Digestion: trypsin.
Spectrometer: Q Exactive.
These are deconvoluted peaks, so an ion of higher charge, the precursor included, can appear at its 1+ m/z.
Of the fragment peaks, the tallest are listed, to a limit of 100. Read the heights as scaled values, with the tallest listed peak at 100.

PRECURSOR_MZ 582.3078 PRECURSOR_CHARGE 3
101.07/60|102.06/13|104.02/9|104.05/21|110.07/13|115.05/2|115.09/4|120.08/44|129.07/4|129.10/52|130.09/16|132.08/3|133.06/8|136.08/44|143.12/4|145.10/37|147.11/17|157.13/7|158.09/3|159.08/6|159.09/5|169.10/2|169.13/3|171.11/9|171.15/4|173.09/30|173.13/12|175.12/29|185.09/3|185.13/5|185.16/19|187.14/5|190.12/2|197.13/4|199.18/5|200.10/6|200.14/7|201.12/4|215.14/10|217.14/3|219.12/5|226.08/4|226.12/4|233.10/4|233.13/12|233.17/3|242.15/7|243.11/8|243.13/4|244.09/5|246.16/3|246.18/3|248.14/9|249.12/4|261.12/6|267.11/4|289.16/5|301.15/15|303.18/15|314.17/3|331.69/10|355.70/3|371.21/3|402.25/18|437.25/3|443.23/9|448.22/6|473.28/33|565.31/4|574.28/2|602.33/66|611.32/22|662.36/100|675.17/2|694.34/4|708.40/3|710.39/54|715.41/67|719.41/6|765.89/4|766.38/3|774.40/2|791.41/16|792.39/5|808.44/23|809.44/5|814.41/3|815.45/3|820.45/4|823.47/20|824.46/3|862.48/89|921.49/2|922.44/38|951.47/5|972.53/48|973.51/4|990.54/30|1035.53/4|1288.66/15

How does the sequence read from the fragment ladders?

Precursor record: m/z 582.3078 | charge 3+ | neutral mass 1743.902 Da.

y series from the C-terminal end, starting value H2O + H+ (19.018):
y1 175.12: +156.10 = R
y2 289.16: +114.04 = N
y3 402.25: +113.09 = L/I
y4 565.31: +163.06 = Y
y5 662.36: +97.05 = P
y6 791.41: +129.05 = E
y7 922.44: +131.03 = M
y8 1035.53: +113.09 = L/I
Going from the last y ion to the whole peptide (MH+): 709.38 = a stretch that the mass alone does not identify

b fragments, read from the N-terminus, starting with one proton (1.007):
b? 443.23: +442.22 = a stretch that the mass alone does not identify
b? 611.32: +168.09 = possibly A + P
b? 710.39: +99.07 = V
b? 823.47: +113.08 = L/I

So far the sequence reads [gap 442.22][gap 168.09]VLMEPYLNR, with masses in place of the unread parts. Each L may be isoleucine.

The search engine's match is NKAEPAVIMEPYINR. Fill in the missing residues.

- NKAE: calculated 442.218, observed 442.22
- PA: calculated 168.090, observed 168.09
Calculated mass 1743.898 Da; observed 1743.902 Da.

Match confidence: near certain
Annotated peaks: 102.06 imm E; 104.05 imm M; 136.08 imm Y; 158.09 y1-NH3+; 175.12 y1+; 226.12 b2-NH3+; 289.16 y2+; 331.69 y5++; 355.70 b7++; 402.25 y3+; 443.23 b4+; 565.31 y4+; 611.32 b6+; 662.36 y5+; 710.39 b7+; 791.41 y6+; 823.47 b8+; 922.44 y7+; 1035.53 y8+